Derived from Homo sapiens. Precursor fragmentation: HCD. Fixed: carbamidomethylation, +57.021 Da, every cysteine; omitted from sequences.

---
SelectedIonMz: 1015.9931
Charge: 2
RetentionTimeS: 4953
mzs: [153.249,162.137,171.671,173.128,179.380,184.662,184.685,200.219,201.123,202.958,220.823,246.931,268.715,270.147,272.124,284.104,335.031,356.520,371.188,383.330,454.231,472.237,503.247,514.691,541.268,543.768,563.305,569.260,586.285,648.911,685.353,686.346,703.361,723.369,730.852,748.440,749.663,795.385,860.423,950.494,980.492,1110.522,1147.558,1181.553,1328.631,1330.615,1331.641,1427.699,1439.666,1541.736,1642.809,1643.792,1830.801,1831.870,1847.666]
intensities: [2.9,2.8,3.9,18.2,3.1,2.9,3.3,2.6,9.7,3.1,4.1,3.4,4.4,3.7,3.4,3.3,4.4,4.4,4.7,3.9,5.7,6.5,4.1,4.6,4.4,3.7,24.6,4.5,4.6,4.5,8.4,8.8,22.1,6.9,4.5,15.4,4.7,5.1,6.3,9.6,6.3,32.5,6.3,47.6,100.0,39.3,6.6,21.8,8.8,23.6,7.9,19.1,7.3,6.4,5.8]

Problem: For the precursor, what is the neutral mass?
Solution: Computed: 2029.972 Da. Method: (m/z − 1.00728) × 2.

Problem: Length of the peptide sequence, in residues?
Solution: Peptide length = 18 residues.

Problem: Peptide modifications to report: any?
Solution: No modification to report.

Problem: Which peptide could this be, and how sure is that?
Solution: SLSTTNVFACSDRPTVIY
Probability correct: 0.99

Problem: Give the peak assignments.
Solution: 173.128: a(2), 201.123: b(2), 270.147: b(3)-H2O, 371.188: b(4)-H2O, 472.237: b(5)-H2O, 586.285: b(6)-H2O, 685.353: b(7)-H2O, 703.361: b(7), 748.440: y(6), 950.494: y(8), 1110.522: y(9), 1181.553: y(10), 1328.631: y(11), 1427.699: y(12), 1439.666: b(13), 1541.736: y(13), 1642.809: y(14)

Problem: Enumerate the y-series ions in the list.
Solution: y6, y8, y9, y10, y11, y12, y13 and y14.